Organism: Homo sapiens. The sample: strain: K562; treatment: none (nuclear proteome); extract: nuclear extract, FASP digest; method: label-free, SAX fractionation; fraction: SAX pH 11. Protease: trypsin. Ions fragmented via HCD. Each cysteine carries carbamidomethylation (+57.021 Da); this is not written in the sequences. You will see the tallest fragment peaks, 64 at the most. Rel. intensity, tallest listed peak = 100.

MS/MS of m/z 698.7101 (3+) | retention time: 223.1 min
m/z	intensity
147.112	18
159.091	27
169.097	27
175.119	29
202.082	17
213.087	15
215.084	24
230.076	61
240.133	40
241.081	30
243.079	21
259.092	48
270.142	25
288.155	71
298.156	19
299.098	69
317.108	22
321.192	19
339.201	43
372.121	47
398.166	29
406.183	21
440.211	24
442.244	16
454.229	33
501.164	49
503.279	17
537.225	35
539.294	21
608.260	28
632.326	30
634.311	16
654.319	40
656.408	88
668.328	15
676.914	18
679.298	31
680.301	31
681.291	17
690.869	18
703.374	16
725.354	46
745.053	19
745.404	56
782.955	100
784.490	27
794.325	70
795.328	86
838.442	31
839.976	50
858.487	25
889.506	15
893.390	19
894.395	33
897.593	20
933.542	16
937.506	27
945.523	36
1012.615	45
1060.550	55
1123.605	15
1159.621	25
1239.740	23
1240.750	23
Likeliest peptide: NDSVNPDINIDLKPTAVLR
Estimated confidence: 99%
PTMs: none
Molecular formula: C90H152N26O31
Explained intensity: 32%
From protein: General transcription and DNA repair factor IIH helicase/translocase subunit XPB (ERCC3, P19447)
Species: Homo sapiens
Fragment annotation:
147.112	18	?
159.091	27	?
169.097	27	?
175.119	29	y1
202.082	17	a2
213.087	15	?
215.084	24	?
230.076	61	b2
240.133	40	?
241.081	30	?
243.079	21	?
259.092	48	?
270.142	25	internal PTA
288.155	71	?
298.156	19	?
299.098	69	b3-18
317.108	22	b3
321.192	19	?
339.201	43	?
372.121	47	?
398.166	29	b4-18
406.183	21	?
440.211	24	internal NPDI
442.244	16	?
454.229	33	?
501.164	49	?
503.279	17	?
537.225	35	?
539.294	21	?
608.260	28	?
632.326	30	?
634.311	16	?
654.319	40	?
656.408	88	y6
668.328	15	internal PDINID
676.914	18	y12(2+)
679.298	31	?
680.301	31	?
681.291	17	?
690.869	18	?
703.374	16	?
725.354	46	?
745.053	19	?
745.404	56	?
782.955	100	y14(2+)
784.490	27	?
794.325	70	?
795.328	86	?
838.442	31	?
839.976	50	y15(2+)
858.487	25	?
889.506	15	y16(2+)
893.390	19	?
894.395	33	?
897.593	20	y8
933.542	16	?
937.506	27	?
945.523	36	?
1012.615	45	y9
1060.550	55	?
1123.605	15	?
1159.621	25	?
1239.740	23	y11
1240.750	23	y11 13C